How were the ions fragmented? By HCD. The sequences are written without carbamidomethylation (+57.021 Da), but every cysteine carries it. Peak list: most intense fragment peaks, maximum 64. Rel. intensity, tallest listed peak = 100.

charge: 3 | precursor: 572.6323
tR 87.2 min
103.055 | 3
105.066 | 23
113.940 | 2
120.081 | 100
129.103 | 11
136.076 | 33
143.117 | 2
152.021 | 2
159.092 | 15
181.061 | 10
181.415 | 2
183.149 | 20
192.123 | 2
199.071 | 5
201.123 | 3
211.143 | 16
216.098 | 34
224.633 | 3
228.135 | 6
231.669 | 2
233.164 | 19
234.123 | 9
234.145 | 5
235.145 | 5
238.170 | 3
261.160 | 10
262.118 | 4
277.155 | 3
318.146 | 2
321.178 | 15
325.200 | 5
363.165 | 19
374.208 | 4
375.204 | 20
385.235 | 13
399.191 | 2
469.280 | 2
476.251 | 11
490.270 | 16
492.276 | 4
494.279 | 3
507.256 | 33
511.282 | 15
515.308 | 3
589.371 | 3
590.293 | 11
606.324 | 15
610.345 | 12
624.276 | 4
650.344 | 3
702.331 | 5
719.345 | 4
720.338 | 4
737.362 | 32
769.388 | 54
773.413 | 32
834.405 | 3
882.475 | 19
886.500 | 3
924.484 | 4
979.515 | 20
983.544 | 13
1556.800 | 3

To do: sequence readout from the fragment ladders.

Taking the precursor at m/z 572.6323 with its charge of 3+, we get a neutral mass of 1714.875 Da.

Reading from the C-terminal end, the y series starts at water plus a proton (19.018):
y2 234.145: +215.127 = a gap that may be K + S (this step gives no order)
y3 321.178: +87.033 = S
y4 507.256: +186.078 = W
y5 606.324: +99.068 = V
y6 769.388: +163.064 = Y
y7 882.475: +113.087 = L/I
y8 979.515: +97.040 = P
What remains between the final y ion and the whole peptide (MH+)? 736.37 = an unread stretch

From the N-terminus, the b series, with one proton (1.007) as its origin:
b2 216.098: +215.091 = a gap that may be N + T, or Q + S (this step gives no order)
b3 363.165: +147.067 = F
b4 476.251: +113.086 = L/I
b5 590.293: +114.042 = N
b6 737.362: +147.069 = F
b7 834.405: +97.043 = P

That gives [gap 215.091]FLNFPLYVWS[gap 215.127]; these steps do not settle the rest. I and L are not distinguished.

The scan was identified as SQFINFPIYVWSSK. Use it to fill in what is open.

The gap of 215.091 is SQ, calculated 215.091.
The gap of 215.127 is SK, calculated 215.127.
Total: 1714.872 Da calculated, 1714.875 Da from the precursor.

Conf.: 99%
Fragment annotation: y2+ +SK (234.145), y3+ +S (321.178), y4+ +W (507.256), y5+ +V (606.324), y6+ +Y (769.388), y7+ +I (882.475), y8+ +P (979.515), y8++ (490.270), b2+ +SQ (216.098), b3+ +F (363.165), b4+ +I (476.251), b5+ +N (590.293), b6+ +F (737.362), b7+ +P (834.405), y1-H2O+ (129.103), b2-NH3+ (199.071), b6-H2O+ (719.345), b6-NH3+ (720.338), int PI-CO (183.149), int PI (211.143), int IN (228.135), int FI-CO (233.164), int NF-CO (234.123), int FI (261.160), int NF (262.118), int IY (277.155), int PIY (374.208), int FIN (375.204), F immonium (120.081), Y immonium (136.076), W immonium (159.092)